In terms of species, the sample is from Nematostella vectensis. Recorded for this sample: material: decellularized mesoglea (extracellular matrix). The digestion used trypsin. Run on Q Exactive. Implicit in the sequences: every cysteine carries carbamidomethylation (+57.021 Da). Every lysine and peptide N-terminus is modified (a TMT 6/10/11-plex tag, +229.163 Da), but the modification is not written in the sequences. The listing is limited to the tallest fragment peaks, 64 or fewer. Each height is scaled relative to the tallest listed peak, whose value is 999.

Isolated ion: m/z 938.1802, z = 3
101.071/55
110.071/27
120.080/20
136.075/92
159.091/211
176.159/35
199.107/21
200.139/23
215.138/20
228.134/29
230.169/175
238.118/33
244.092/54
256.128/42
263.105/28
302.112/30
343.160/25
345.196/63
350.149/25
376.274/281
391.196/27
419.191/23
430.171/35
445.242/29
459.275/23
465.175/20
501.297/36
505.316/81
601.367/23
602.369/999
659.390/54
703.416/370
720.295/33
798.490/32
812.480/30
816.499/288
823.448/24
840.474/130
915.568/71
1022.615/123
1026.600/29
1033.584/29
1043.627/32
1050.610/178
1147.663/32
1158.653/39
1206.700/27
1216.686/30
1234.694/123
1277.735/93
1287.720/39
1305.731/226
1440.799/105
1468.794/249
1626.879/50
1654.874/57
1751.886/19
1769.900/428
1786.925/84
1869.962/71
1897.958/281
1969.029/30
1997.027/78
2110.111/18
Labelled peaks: 101.071 [Q immonium]; 136.075 [Y immonium]; 159.091 [W immonium]; 199.107 [int. TP]; 200.139 [int. QV-CO]; 215.138 [int. LT]; 228.134 [int. QV]; 230.169 [whole tag]; 238.118 [int. PSA-H2O]; 244.092 [int. DQ]; 256.128 [int. PSA]; 302.112 [int. WD]; 343.160 [int. DQV]; 345.196 [b1]; 350.149 [int. YW]; 376.274 [y1]; 419.191 [int. PSAY]; 430.171 [int. WDQ]; 465.175 [int. YWD]; 501.297 [b2]; 505.316 [y2]; 602.369 [y3]; 703.416 [y4]; 720.295 [int. PSAYWD]; 798.490 [y5-H2O]; 812.480 [a5]; 816.499 [y5]; 823.448 [b5-NH3]; 840.474 [b5]; 915.568 [y6]; 1022.615 [a7]; 1026.600 [y7-NH3]; 1033.584 [b7-NH3]; 1043.627 [y7]; 1050.610 [b7]; 1147.663 [b8]; 1158.653 [y8]; 1206.700 [a9]; 1216.686 [b9-H2O]; 1234.694 [b9]; 1277.735 [a10]; 1287.720 [b10-H2O]; 1305.731 [b10]; 1440.799 [a11]; 1468.794 [b11]; 1626.879 [a12]; 1654.874 [b12]; 1751.886 [b13-H2O]; 1769.900 [b13]; 1869.962 [a14]; 1897.958 [b14]; 1969.029 [a15]; 1997.027 [b15]; 2110.111 [b16]
Putative peptide: DRPLEPLPSAYWDQVLTPEK (confident)
PTMs: only the fixed ones; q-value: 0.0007; Protein match: Nuclear pore complex protein (NEMVEDRAFT_v1g160160, A7RLJ0); Precursor neutral mass: 2811.519 Da; Order taken from the database: P3-E5, P6-L7